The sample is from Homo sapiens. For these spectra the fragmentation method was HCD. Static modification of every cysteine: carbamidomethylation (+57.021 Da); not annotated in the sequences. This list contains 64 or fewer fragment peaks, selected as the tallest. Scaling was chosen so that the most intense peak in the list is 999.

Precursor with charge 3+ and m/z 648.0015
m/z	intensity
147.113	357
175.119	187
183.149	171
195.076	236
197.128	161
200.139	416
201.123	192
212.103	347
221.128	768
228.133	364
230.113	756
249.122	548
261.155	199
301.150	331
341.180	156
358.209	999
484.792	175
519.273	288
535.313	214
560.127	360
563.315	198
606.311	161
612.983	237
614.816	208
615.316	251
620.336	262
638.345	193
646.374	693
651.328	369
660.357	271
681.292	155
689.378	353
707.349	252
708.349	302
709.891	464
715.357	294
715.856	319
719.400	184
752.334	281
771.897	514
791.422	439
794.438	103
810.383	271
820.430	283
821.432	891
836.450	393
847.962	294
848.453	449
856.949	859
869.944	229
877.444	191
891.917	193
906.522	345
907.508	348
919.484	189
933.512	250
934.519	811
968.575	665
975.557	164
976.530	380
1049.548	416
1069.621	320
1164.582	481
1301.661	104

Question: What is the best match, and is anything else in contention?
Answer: TQAVLGAHDGGVFGLCALR
Confidence: high

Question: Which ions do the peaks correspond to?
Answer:
y1: 175.119
b2-H2O: 212.103
b2: 230.113
b3: 301.150
y4: 519.273
y12²⁺: 651.328
y6: 689.378
y14²⁺: 715.357
y14²⁺ isotope: 715.856
y15²⁺: 771.897
y16²⁺: 821.432
y7: 836.450
y17²⁺: 856.949
y10: 1049.548
y11: 1164.582
y12: 1301.661

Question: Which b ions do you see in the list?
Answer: b2 and b3.

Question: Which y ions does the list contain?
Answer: y1, y4, y6, y7, y10, y11, y12, y14, y15, y16 and y17.

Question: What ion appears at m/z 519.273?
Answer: The m/z 519.273 peak is y4, meaning the last 4 residues (CALR), charge 1+.